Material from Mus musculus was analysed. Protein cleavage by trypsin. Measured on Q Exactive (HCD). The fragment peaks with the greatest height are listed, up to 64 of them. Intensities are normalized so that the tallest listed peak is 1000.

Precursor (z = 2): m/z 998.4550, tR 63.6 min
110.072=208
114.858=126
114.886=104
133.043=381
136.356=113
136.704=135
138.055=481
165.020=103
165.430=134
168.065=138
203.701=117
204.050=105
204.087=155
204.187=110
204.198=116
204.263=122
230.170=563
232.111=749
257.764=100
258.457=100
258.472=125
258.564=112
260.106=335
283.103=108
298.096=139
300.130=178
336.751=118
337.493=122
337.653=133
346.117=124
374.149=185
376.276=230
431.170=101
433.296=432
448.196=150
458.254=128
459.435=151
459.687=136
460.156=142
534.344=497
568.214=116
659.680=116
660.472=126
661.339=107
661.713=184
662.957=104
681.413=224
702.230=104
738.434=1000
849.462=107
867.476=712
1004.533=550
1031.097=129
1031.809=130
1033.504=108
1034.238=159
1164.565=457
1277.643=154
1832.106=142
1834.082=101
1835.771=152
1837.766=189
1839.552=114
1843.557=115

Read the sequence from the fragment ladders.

A precursor at m/z 998.4550 with charge 2+ means a neutral mass of 1994.895 Da.

Here is the y series, read from the C-terminus and starting from water plus a proton (19.018):
y1 376.276: +357.258 = K(+229.16)
y2 433.296: +57.020 = G
y3 534.344: +101.048 = T
y4 681.413: +147.069 = F
y5 738.434: +57.021 = G
y6 867.476: +129.042 = E
y7 1004.533: +137.057 = H
y8 1164.565: +160.032 = C(+57.02)
y9 1277.643: +113.078 = L/I
Last y -> MH+ (whole peptide): 718.26 = residues not identified by this step

b series read N-terminus first; origin at a proton (1.007):
b2 260.106: +259.099 = a gap that may be C(+57.02) + V, or M + Q (this step gives no order)
b3 374.149: +114.043 = N
b4 431.170: +57.021 = G

Joining the ladders at b 431.170 and y 1277.643: 288.10 = a gap that may be C(+57.02) + Q (this step gives no order)

What the steps support is {259.099}NG{288.10}LC[Carbamidomethyl]HEGFTGK[TMT6plex]; they leave the rest open. L is written for L/I.

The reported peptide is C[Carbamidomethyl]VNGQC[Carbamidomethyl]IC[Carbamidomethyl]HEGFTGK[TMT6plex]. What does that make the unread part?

259.099 Da is C[Carbamidomethyl]V, whose residues add up to 259.099.
288.10 Da is QC[Carbamidomethyl], whose residues add up to 288.089.
Whole peptide: calculated 1994.896 Da, measured 1994.895.

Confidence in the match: confident
Ion assignments:
376.276: y1+
433.296: y2+
534.344: y3+
681.413: y4+
738.434: y5+
867.476: y6+
1004.533: y7+
1164.565: y8+
1277.643: y9+
260.106: b2+
374.149: b3+
431.170: b4+
849.462: y6-H2O+
702.230: b6-NH3+
133.043: a1+
232.111: a2+
298.096: int(C[Carbamidomethyl]H)
300.130: int(NGQ)
346.117: int(GQC[Carbamidomethyl])
110.072: H immonium
230.170: tag ion